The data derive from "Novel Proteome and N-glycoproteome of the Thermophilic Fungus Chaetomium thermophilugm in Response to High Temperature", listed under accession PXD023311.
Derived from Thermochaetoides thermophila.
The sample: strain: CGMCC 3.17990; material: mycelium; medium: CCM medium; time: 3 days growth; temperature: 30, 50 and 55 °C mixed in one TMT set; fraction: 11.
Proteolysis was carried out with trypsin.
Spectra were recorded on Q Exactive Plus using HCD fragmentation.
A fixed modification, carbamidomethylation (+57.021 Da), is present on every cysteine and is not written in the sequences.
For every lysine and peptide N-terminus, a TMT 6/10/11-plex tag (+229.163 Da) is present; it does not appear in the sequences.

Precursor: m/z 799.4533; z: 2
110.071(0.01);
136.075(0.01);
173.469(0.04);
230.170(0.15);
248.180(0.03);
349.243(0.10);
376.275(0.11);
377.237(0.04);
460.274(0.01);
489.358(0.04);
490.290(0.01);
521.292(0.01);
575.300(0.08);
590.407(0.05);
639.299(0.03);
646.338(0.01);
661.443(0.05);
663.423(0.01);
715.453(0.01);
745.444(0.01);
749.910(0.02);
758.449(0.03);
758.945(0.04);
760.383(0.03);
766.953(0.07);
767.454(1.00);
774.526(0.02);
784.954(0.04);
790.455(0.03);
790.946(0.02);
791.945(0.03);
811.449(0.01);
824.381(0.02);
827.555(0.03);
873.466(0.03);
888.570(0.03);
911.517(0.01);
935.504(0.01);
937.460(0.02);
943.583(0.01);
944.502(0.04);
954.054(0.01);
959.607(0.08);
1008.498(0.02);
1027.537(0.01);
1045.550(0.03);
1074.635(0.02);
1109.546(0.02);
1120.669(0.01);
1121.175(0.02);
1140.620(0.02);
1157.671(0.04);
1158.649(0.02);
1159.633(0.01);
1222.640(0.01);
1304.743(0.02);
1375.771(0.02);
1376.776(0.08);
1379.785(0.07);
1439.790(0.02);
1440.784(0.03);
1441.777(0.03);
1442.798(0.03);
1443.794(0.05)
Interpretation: FM[+15.9949]DANLATIK (0.99)
Modified residues: oxidation on M2 | Matched intensity: 70% | Bond coverage: 9 of 9 | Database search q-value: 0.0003 | From protein: Mitochondrial import inner membrane translocase subunit (CTHT_0023640, G0S506) | Protein's organism: Chaetomium thermophilum | Precursor neutral mass: 1596.892 Da | Order taken from the database: none
Peak labels: 230.170: cleaved tag, 349.243: a1, 376.275: y1, 377.237: b1, 460.274: b2-CH4SO, 489.358: y2, 575.300: b3-CH4SO, 590.407: y3, 639.299: b3, 646.338: b4-CH4SO, 661.443: y4, 760.383: b5-CH4SO, 767.454: parent-CH4SO++, 774.526: y5, 790.455: parent-H2O++, 790.946: parent-NH3++, 824.381: b5, 873.466: b6-CH4SO, 888.570: y6, 937.460: b6, 944.502: b7-CH4SO, 959.607: y7, 1008.498: b7, 1045.550: b8-CH4SO, 1074.635: y8, 1109.546: b8, 1157.671: y9-CH4SO, 1222.640: b9